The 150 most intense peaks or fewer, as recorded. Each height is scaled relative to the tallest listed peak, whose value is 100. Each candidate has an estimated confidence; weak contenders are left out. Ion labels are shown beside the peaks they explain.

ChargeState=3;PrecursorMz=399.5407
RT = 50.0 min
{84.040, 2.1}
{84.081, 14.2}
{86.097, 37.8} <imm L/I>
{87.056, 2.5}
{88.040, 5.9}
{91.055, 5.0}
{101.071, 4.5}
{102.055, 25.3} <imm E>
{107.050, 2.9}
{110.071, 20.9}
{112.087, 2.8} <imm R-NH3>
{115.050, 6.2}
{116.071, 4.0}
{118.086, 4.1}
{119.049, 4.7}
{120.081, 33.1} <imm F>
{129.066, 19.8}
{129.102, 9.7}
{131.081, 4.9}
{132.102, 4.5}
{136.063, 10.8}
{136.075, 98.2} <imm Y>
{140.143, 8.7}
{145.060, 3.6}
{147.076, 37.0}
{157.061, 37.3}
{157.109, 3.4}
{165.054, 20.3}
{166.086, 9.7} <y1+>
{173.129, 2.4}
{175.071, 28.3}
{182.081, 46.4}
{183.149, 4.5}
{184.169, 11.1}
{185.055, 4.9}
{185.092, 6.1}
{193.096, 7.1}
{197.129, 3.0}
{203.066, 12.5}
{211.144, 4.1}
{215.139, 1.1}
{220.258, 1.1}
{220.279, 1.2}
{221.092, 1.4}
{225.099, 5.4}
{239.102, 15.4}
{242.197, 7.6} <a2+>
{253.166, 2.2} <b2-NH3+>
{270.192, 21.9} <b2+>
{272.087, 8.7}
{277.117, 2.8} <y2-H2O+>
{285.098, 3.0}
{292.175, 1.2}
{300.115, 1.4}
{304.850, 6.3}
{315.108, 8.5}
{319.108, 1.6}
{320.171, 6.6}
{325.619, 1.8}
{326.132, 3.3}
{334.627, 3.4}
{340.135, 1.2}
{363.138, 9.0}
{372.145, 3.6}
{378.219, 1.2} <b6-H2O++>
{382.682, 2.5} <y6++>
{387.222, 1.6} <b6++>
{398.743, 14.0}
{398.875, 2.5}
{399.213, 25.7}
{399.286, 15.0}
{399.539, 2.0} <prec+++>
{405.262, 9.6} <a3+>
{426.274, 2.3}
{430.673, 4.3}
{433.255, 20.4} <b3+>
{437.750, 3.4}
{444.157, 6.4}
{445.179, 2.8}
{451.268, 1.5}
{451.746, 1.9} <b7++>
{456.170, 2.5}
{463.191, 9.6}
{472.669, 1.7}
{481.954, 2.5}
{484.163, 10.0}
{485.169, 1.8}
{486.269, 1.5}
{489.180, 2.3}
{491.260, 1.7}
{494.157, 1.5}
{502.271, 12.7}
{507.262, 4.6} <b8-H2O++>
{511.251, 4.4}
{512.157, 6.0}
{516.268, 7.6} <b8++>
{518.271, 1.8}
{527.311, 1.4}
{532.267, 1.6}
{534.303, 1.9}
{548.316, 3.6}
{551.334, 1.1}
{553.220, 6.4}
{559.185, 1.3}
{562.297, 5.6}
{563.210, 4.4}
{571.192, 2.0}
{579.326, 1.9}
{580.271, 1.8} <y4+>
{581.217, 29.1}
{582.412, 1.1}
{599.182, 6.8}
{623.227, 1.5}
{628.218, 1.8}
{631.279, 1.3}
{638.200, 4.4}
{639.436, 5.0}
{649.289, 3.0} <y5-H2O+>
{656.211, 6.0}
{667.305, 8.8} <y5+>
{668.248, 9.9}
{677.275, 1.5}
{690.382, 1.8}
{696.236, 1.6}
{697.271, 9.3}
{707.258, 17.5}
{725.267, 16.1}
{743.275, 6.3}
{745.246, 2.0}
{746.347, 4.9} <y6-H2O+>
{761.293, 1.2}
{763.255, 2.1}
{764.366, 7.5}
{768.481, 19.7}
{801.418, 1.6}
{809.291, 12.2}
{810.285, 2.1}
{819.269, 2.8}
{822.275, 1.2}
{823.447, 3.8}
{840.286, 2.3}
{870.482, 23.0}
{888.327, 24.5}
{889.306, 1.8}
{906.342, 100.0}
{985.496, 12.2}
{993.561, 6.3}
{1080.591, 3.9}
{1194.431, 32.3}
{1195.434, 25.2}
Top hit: RLYPSREEF
How sure: confident
Other candidates: none close
Modified residues: none
Theoretical neutral mass: 1195.5986 Da
Explained intensity: 23%
Cleavages seen: 7 of 8
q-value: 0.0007
Protein match: Transcription initiation factor TFIID subunit 1 (TAF1, P21675)
Residues: 1458-1466
Organism: Homo sapiens
Residues whose order the peaks leave open: R1-L2

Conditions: Species of origin: Homo sapiens. Sample conditions: extract: MHC class I immunoprecipitated peptides. Digestion enzyme: none used. The data come from orbitrap.